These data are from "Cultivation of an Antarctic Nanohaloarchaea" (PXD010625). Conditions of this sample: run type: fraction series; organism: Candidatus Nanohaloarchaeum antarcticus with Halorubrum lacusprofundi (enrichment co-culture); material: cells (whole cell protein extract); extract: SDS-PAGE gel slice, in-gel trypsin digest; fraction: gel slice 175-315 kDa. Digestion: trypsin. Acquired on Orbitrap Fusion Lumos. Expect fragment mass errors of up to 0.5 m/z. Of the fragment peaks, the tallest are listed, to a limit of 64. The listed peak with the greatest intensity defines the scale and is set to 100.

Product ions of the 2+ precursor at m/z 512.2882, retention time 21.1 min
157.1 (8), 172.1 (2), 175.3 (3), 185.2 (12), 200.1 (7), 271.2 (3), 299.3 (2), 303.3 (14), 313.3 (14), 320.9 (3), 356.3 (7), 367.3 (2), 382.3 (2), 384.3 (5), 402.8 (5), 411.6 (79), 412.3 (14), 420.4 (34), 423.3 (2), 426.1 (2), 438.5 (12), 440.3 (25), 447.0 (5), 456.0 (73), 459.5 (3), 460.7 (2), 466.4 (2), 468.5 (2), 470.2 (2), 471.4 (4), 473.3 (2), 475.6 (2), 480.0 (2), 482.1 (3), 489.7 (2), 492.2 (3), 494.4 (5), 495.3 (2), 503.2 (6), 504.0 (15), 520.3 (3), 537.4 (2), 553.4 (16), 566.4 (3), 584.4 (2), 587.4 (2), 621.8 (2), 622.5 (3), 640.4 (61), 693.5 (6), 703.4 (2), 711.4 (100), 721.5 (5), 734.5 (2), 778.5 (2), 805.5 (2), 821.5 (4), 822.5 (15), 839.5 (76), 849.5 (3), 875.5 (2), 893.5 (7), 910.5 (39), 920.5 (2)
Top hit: IAQASLHGAR
Estimated confidence: very strong, 99%
Lower-ranked matches: -
Chemical formula: C43H74N16O13
Monoisotopic mass: 1022.5621 Da
Mass error: -0.3 ppm
Share of listed intensity explained: 71%
Cleavages seen: 9 of 9
Observed mass: 1022.562 Da
Fragment annotation: y1-H2O or a2 = 157.1 | y1 = 175.3 | b2 = 185.2 | y3 = 303.3 | b3 = 313.3 | y6++ = 320.9 | b4 = 384.3 | y8++ = 420.4 | y4 = 440.3 | y9++ = 456.0 | b5 = 471.4 | y5 = 553.4 | b6-H2O = 566.4 | b6 = 584.4 | y6-H2O = 622.5 | y6 = 640.4 | b7-H2O = 703.4 | y7 = 711.4 | b7 = 721.5 | b8 = 778.5 | y8-NH3 = 822.5 | y8 = 839.5 | b9 = 849.5 | y9-NH3 = 893.5 | y9 = 910.5